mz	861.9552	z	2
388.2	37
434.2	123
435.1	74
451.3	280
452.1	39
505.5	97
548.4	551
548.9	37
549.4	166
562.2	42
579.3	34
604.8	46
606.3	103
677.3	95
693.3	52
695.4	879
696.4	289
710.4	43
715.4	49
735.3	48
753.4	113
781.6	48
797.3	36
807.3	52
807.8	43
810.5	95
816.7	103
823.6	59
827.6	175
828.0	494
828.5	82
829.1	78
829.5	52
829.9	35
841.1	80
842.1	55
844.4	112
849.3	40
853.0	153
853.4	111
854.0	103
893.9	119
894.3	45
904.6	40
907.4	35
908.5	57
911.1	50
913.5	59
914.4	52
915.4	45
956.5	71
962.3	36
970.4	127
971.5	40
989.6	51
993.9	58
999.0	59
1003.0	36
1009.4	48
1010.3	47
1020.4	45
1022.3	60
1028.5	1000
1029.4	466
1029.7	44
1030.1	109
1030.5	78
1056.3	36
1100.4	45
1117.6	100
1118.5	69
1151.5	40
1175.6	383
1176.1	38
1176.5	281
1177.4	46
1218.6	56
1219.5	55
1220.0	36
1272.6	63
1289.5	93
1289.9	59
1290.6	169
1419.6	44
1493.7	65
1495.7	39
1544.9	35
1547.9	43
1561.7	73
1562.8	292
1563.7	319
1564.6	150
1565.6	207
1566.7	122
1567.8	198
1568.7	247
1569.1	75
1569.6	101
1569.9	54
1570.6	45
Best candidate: (+304.21)-EATFC(+57.02)DFPK(+304.21)
Posterior probability: 99%
PTMs: a TMTpro tag on the N-terminus, carbamidomethylation on C5 and a TMTpro tag on K9
Theoretical neutral mass: 1721.8944 Da
Mass error: +0.8 ppm
Bonds covered: 8 of 8
Neutral mass: 1721.896 Da
Specificity: one end was not made by the enzyme
Matched peaks: b6 (1028.5), y3 (695.4), y2 (548.4), b6 13C (1029.4), b7 (1175.6), y3 13C (696.4), y1 (451.3), p-H2O(2+) (853.0), y5 (970.4), b1 (434.2), b4 (753.4), b3 (606.3), y6 (1117.6), b2 (505.5), y4 (810.5), y3-H2O (677.3), y8 (1289.5), y6 13C (1118.5), b5 (913.5), y7 (1218.6), b4-H2O (735.3), y5 13C (971.5), y1 13C (452.1)

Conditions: The sample comes from Macaca mulatta. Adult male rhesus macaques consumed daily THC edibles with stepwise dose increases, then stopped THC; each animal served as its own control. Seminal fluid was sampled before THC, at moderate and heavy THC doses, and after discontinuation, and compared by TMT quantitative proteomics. Proteolysis was carried out with trypsin. The data come from Orbitrap Fusion. Fragment tolerance: 0.5 m/z.